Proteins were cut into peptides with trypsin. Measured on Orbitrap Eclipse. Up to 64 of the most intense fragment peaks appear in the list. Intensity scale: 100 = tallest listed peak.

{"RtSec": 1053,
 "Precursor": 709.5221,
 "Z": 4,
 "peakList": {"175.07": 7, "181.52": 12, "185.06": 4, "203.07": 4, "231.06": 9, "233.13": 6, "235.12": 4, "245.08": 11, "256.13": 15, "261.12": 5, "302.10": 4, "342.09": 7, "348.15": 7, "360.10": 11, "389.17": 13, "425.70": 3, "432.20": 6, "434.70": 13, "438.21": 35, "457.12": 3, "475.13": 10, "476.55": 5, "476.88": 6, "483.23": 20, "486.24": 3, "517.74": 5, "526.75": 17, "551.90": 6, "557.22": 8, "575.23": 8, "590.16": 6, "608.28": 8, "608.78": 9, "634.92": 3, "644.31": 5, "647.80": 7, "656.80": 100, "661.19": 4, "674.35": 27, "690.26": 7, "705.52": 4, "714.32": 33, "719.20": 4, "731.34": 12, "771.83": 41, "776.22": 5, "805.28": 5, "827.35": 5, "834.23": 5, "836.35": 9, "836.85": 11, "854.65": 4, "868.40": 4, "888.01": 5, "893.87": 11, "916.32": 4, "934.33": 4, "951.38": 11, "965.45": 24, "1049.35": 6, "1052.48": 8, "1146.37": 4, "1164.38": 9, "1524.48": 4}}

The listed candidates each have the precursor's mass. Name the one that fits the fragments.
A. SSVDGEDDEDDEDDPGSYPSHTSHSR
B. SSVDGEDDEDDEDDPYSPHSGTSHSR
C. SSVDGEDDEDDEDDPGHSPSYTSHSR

The answer is B, SSVDGEDDEDDEDDPYSPHSGTSHSR. Matches among the b and y ions: 19 for A, 27 for B and 19 for C.

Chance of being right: 0.99
Matched peaks: y4+ = 486.24; y6+ +GT = 644.31; y7+ +S = 731.34; y8+ +H = 868.40; y8++ = 434.70; y9+ +P = 965.45; y9++ = 483.23; y10+ +S = 1052.48; y10++ = 526.75; y11++ +Y = 608.28; y12++ +P = 656.80; y12+++ = 438.21; y13++ +D = 714.32; y13+++ = 476.55; y14++ +D = 771.83; y15++ +E = 836.35; y16++ +D = 893.87; y17++ +D = 951.38; y23+++ = 854.65; b2+ +SS = 175.07; b4+ +VD = 389.17; b6+ +GE = 575.23; b7+ +D = 690.26; b8+ +D = 805.28; b9+ +E = 934.33; b10+ +D = 1049.35; b11+ +D = 1164.38; y8-H2O++ = 425.70; y10-H2O++ = 517.74; y12-H2O++ = 647.80; y15-H2O++ = 827.35; b3-H2O+ = 256.13; b6-H2O+ = 557.22; b9-H2O+ = 916.32; b11-H2O+ = 1146.37; DD-CO internal = 203.07; DD internal = 231.06; PY-CO internal = 233.13; PH internal = 235.12; ED internal = 245.08; PY internal = 261.12; DGE internal = 302.10; EDD-H2O internal = 342.09; PYS internal = 348.15; EDD internal = 360.10; DDED internal = 475.13; y13+++ isotope = 476.88; y11++ isotope = 608.78; y15++ isotope = 836.85